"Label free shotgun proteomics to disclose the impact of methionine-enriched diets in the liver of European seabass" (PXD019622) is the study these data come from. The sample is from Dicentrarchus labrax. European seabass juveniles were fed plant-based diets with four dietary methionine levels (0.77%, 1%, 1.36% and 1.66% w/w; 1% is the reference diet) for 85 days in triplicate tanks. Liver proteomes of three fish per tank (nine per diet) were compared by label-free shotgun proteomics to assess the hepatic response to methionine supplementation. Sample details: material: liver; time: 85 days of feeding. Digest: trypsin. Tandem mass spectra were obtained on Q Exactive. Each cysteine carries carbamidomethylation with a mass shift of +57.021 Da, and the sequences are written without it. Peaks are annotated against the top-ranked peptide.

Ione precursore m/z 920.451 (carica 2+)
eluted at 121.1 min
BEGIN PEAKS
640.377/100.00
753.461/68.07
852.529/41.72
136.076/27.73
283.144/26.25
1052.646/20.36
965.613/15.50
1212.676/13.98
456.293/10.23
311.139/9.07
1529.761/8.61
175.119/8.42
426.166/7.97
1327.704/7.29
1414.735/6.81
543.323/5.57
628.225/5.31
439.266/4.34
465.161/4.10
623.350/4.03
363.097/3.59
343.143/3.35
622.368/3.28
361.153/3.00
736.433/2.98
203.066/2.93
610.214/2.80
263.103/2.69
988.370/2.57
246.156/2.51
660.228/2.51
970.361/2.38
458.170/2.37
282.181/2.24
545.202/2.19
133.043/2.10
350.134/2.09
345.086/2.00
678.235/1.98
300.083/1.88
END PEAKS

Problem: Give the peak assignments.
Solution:
y1 +R: 175.119
y2 +A: 246.156
y4 +PL: 456.293
y5 +S: 543.323
y6 +P: 640.377
y7 +L: 753.461
y8 +V: 852.529
y9 +L: 965.613
y10 +S: 1052.646
y11 +C: 1212.676
y12 +D: 1327.704
y13 +S: 1414.735
y14 +D: 1529.761
b2 +YF: 311.139
b3 +D: 426.166
b5 +SD: 628.225
b8 +CSL: 988.370
y4-NH3: 439.266
y6-H2O: 622.368
y6-NH3: 623.350
y7-NH3: 736.433
b5-H2O: 610.214
b8-H2O: 970.361
a2: 283.144
internal DS: 203.066
internal FD: 263.103
internal PLA: 282.181
internal CSL-H2O: 343.143
internal SDC-H2O: 345.086
internal FDS: 350.134
internal CSL: 361.153
internal SDC: 363.097
internal FDSD: 465.161
imm(C(cam)): 133.043
imm(Y): 136.076

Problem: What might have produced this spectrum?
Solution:
1) YFDSDCSLVLPSPLAR (0.99)

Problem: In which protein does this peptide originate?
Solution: Zgc:64106 (zgc:64106, A0A8P4GEM3), residues 308 to 323; number of other genes with the same peptide: 1.

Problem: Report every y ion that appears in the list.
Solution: y1, y2, y4, y5, y6, y7, y8, y9, y10, y11, y12, y13 and y14.

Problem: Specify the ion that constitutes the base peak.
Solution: m/z 640.377 corresponds to y6, i.e. the last 6 residues (PSPLAR), charge 1+.